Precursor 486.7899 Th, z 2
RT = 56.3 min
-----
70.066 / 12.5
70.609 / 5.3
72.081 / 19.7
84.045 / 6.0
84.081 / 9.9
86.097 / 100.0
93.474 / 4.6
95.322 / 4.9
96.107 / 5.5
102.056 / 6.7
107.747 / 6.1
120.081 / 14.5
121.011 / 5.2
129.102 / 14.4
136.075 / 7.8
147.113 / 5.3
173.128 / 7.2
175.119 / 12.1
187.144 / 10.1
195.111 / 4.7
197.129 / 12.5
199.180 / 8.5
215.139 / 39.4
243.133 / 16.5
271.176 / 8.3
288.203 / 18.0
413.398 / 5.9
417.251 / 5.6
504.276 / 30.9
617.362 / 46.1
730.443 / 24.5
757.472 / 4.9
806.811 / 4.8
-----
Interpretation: ELILSELR
Confidence: 99%
Calculated mass: 971.5651 Da
Matched intensity: 64%
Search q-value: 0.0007
Taxon: Aspergillus brasiliensis
Measured neutral mass: 971.565 Da
Assignments: 84.045 (immonium E-H2O) | 86.097 (immonium L/I) | 102.056 (a(1)) | 175.119 (y(1)) | 215.139 (a(2)) | 243.133 (b(2)) | 271.176 (y(2)-NH3) | 288.203 (y(2)) | 417.251 (y(3)) | 504.276 (y(4)) | 617.362 (y(5)) | 730.443 (y(6))

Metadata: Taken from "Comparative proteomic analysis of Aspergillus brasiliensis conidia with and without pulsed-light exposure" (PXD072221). The origin of the sample is Aspergillus brasiliensis CBS 101740. Conditions of this sample: strain: CBS 101740; material: conidia; treatment: untreated control; dose: 0 J/cm2. Protein digestion was performed with trypsin. Instrument of acquisition: Q Exactive HF.